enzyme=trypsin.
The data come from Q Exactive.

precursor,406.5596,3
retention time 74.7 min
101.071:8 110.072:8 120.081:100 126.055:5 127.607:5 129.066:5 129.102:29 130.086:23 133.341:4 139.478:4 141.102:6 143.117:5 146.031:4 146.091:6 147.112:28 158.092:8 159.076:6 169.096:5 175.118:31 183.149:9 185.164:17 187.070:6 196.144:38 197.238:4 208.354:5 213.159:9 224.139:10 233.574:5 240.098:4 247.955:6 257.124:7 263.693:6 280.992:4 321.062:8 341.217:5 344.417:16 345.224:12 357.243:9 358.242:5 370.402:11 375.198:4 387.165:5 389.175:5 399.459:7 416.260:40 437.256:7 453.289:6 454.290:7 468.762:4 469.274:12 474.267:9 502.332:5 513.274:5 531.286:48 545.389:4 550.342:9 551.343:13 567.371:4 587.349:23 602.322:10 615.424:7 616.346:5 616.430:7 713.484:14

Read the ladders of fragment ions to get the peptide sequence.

Precursor m/z = 406.5596, charge = 3+, neutral mass = 1216.657 Da.

Starting from water plus a proton (19.018), the y series reads from the C-terminus:
y1 175.118: +156.100 = R
y3 345.224: +170.106 = a gap, perhaps A + V, or G + L/I
y4 416.260: +71.036 = A
y5 531.286: +115.026 = D
y6 602.322: +71.036 = A
Mass difference, last y ion to MH+: 615.34 = residues left unassigned

b ions read from the N-terminal end; the starting point is a proton (1.007):
b2 213.159: +212.152 = a gap, perhaps L/I + V
b3 341.217: +128.058 = Q
b4 469.274: +128.057 = Q
b5 616.346: +147.072 = F

That gives (212.152 Da)QQFADA(170.106 Da)R; these steps do not settle the rest.

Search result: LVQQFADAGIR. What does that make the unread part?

212.152 = LV (calculated 212.152)
170.106 = GI (calculated 170.106)
Whole peptide: calculated 1216.656 Da, measured 1216.657.

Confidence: near certain
Peak annotations: [(101.071, "imm(Q)"), (120.081, "imm(F)"), (129.066, "internal AG"), (158.092, "y1-NH3"), (159.076, "internal AD-CO"), (175.118, "y1"), (185.164, "a2"), (187.070, "internal AD"), (213.159, "b2"), (257.124, "internal QQ"), (341.217, "b3"), (345.224, "y3"), (375.198, "y7 2+"), (416.260, "y4"), (469.274, "b4"), (513.274, "y5-H2O"), (531.286, "y5"), (602.322, "y6"), (616.346, "b5")]